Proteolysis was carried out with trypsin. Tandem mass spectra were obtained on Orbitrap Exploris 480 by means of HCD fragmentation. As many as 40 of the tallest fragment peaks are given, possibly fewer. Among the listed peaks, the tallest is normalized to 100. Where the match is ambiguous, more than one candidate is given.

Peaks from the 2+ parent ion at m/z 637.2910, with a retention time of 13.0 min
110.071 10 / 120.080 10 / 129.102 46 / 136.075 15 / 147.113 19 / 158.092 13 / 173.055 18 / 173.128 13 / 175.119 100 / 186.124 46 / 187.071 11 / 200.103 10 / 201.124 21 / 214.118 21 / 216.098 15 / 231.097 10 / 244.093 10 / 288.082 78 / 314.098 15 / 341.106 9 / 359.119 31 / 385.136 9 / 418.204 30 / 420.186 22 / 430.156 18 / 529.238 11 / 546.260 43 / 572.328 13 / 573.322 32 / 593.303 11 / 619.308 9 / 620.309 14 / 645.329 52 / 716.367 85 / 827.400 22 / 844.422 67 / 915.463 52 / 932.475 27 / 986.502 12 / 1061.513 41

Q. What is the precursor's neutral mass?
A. A neutral mass of 1272.567 Da follows from (m/z − 1.00728) × 2.

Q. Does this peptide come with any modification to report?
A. No, none to report.

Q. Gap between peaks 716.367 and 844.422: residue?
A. The distance between the peaks is 128.055, which fits the residue mass of glutamine (Q), 128.059.

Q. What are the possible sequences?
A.
1. DGDAAQAVQGADR (confidence 99%)

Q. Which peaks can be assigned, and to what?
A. y1-NH3 at 158.092 | b2 at 173.055 | y1 at 175.119 | int(DA) at 187.071 | int(AQ) at 200.103 | int(GDA) at 244.093 | b3 at 288.082 | b4-H2O at 341.106 | b4 at 359.119 | y4 at 418.204 | b5 at 430.156 | y5-NH3 at 529.238 | y5 at 546.260 | y6 at 645.329 | y7 at 716.367 | y8-NH3 at 827.400 | y8 at 844.422 | y9 at 915.463 | y10 at 986.502

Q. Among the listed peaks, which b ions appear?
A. b2, b3, b4 and b5.